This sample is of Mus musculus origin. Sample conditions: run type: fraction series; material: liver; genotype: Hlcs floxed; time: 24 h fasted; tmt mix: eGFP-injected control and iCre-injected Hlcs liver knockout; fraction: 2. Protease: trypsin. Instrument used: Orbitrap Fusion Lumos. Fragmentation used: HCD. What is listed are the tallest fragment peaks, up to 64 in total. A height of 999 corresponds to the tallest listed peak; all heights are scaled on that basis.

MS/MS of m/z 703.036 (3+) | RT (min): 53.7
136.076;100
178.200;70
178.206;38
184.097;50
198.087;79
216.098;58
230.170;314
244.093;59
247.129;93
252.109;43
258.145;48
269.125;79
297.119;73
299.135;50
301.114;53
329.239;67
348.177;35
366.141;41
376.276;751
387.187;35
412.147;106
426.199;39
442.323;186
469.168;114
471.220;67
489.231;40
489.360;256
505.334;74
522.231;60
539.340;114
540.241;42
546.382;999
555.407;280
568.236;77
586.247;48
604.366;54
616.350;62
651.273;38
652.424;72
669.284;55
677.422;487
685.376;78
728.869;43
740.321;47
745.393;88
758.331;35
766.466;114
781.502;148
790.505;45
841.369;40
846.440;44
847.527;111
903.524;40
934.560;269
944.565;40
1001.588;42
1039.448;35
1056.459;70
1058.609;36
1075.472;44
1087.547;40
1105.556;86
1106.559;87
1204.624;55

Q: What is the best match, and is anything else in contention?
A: EGGADGVTATNTVSGLMGLK[+229.1629]
Confidence in the match: 99%

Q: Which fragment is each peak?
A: 376.276 -> y1, 489.360 -> y2, 546.382 -> y3, 677.422 -> y4, 790.505 -> y5, 847.527 -> y6, 934.560 -> y7, 244.093 -> b3, 586.247 -> b7, 758.331 -> b9, 616.350 -> y10-NH3++, 297.119 -> b4-H2O, 412.147 -> b5-H2O, 469.168 -> b6-H2O, 568.236 -> b7-H2O, 669.284 -> b8-H2O, 740.321 -> b9-H2O, 841.369 -> b10-H2O, 1056.459 -> b12-H2O, 216.098 -> a3, 258.145 -> internal GVT, 301.114 -> internal GGAD, 230.170 -> tag ion

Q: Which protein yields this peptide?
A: Dihydropyrimidine dehydrogenase [NADP(+)] (Dpyd, Q8CHR6), residues 726 to 745.

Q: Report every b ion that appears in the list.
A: b3, b7 and b9.

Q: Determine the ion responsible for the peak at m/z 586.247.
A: The ion b7 accounts for m/z 586.247: the first 7 residues (EGGADGV), charge 1+.

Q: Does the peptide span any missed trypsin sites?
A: Zero.